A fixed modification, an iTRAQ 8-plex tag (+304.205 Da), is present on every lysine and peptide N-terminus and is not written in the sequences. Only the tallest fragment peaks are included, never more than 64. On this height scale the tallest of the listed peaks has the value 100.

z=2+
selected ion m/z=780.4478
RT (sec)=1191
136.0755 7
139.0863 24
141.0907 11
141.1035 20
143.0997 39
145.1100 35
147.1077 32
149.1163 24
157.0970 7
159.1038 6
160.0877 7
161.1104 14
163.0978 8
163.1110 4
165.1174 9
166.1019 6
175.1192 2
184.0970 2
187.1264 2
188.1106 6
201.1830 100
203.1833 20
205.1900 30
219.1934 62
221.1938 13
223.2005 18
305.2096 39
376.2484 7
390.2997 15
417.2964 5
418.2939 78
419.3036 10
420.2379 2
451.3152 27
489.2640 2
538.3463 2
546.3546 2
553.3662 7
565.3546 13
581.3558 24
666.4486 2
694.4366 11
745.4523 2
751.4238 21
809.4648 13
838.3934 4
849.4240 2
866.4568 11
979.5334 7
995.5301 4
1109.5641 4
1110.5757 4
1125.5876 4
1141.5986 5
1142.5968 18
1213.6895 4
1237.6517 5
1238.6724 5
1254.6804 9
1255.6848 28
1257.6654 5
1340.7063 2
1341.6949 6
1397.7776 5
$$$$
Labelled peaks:
y1 +K: 451.3152
y2 +N: 565.3546
y4 +GE: 751.4238
y5 +D: 866.4568
y6 +I: 979.5334
y7 +Y: 1142.5968
b1 +I: 418.2939
b2 +Y: 581.3558
b3 +I: 694.4366
b4 +D: 809.4648
b6 +GE: 995.5301
b7 +N: 1109.5641
y5-NH3: 849.4240
y7-NH3: 1125.5876
a1: 390.2997
a2: 553.3662
a3: 666.4486
Y immonium: 136.0755
cleaved tag: 305.2096
b7 isotope: 1110.5757
Best match: IYIDGENK
Match confidence: secure
Modifications: only the fixed ones
Chemical formula: C56[13C]14H114N16[15N]2O21
Precursor mass error: -0.4 ppm
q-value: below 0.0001
Neutral mass: 1558.881 Da

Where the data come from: Source organism: Acanthochromis polyacanthus. Peptides were generated by digestion with trypsin. Which instrument? Q Exactive HF.